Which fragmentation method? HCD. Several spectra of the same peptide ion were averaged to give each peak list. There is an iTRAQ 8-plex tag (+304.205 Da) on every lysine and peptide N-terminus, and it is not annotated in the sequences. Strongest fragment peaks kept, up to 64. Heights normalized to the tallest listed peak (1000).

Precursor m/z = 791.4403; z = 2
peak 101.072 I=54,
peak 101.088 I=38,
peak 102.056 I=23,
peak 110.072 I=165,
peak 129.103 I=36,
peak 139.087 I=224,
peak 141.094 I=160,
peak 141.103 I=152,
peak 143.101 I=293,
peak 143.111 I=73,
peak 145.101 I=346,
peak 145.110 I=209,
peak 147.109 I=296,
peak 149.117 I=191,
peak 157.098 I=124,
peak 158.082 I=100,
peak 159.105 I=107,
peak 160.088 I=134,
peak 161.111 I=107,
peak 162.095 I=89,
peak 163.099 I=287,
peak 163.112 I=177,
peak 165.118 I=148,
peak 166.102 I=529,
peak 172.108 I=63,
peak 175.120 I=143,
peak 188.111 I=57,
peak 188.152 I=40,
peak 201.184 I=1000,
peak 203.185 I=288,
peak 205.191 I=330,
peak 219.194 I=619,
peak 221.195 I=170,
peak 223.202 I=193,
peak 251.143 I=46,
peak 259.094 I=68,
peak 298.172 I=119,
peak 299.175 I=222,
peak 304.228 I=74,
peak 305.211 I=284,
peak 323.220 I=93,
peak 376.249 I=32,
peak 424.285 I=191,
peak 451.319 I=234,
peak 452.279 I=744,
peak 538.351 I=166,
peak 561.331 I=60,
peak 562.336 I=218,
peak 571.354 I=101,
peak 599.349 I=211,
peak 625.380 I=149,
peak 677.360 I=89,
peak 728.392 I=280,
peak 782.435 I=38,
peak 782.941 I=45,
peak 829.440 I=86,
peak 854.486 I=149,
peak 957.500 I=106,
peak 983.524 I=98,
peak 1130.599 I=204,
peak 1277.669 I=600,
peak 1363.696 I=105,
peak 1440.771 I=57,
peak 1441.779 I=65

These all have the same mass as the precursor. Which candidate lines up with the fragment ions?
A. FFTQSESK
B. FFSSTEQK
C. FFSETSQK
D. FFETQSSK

Option D. Compare the matched b and y ions: 6 for A, 5 for B, 5 for C and 11 for D.

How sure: 99%
Fragment assignments: 452.279 b1+, 305.211 whole tag, 728.392 b3+, 451.319 y1+, 599.349 b2+, 1130.599 y7+, 424.285 a1+, 538.351 y2+, 854.486 y5+, 625.380 y3+, 957.500 b5+, 571.354 a2+, 983.524 y6+, 829.440 b4+, 101.072 immonium Q, 782.941 parent-H2O++ iso1, 782.435 parent-H2O++, 102.056 immonium E